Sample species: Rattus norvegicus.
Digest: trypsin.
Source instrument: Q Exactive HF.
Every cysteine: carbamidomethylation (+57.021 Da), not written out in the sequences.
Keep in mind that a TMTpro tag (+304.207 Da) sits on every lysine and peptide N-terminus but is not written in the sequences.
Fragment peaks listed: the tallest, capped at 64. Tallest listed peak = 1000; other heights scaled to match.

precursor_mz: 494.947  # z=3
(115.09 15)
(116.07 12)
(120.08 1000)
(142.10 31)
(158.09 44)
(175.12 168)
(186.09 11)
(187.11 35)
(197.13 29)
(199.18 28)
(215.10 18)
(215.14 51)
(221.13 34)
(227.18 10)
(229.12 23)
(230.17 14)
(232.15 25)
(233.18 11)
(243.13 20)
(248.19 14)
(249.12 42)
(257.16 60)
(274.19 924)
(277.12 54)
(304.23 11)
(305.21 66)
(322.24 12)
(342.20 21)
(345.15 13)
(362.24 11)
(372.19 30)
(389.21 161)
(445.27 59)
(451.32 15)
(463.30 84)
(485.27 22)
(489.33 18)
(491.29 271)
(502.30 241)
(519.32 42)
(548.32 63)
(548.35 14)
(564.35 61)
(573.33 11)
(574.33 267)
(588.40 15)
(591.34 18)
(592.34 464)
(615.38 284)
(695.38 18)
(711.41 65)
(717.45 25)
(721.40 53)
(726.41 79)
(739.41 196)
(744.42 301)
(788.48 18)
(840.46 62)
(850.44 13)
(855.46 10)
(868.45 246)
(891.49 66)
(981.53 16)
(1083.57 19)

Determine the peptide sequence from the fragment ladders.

A neutral mass of 1481.819 Da follows from the precursor at m/z 494.947 with charge 3+.

y-ion ladder, read starting at the C-terminus, from H2O plus a proton (19.018):
y1 175.12: +156.10 = R
y2 274.19: +99.07 = V
y3 389.21: +115.02 = D
y4 502.30: +113.09 = L/I
y5 615.38: +113.08 = L/I
y6 744.42: +129.04 = E
y7 891.49: +147.07 = F
Remaining mass between the last y ion and MH+: 591.34 = maybe M + R, or T + W, after taking off the terminal +304.21; order not shown

b ladder as read from the N-terminus, with a proton (1.007) as the base:
b1 491.29: +490.28 = W with the terminal +304.21
b2 592.34: +101.05 = T
b3 739.41: +147.07 = F
b4 868.45: +129.04 = E
b5 981.53: +113.08 = L/I

Matched peptide: WTFEILDVR. Calculated mass: 1481.820 Da. Telling L from I takes more than these masses.

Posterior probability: 99%
Labelled peaks: [(175.12, "y(1)"), (274.19, "y(2)"), (389.21, "y(3)"), (502.30, "y(4)"), (615.38, "y(5)"), (744.42, "y(6)"), (891.49, "y(7)"), (491.29, "b(1)"), (592.34, "b(2)"), (739.41, "b(3)"), (868.45, "b(4)"), (981.53, "b(5)"), (158.09, "y(1)-NH3"), (257.16, "y(2)-NH3"), (372.19, "y(3)-NH3"), (485.27, "y(4)-NH3"), (726.41, "y(6)-H2O"), (574.33, "b(2)-H2O"), (721.40, "b(3)-H2O"), (850.44, "b(4)-H2O"), (463.30, "a(1)"), (564.35, "a(2)"), (711.41, "a(3)"), (840.46, "a(4)"), (187.11, "internal DV-CO"), (199.18, "internal IL-CO"), (215.10, "internal DV"), (215.14, "internal EI-CO"), (221.13, "internal TF-CO"), (227.18, "internal IL"), (229.12, "internal LD"), (243.13, "internal EI"), (249.12, "internal TF"), (277.12, "internal FE"), (342.20, "internal ILD"), (120.08, "imm(F)"), (305.21, "intact tag")]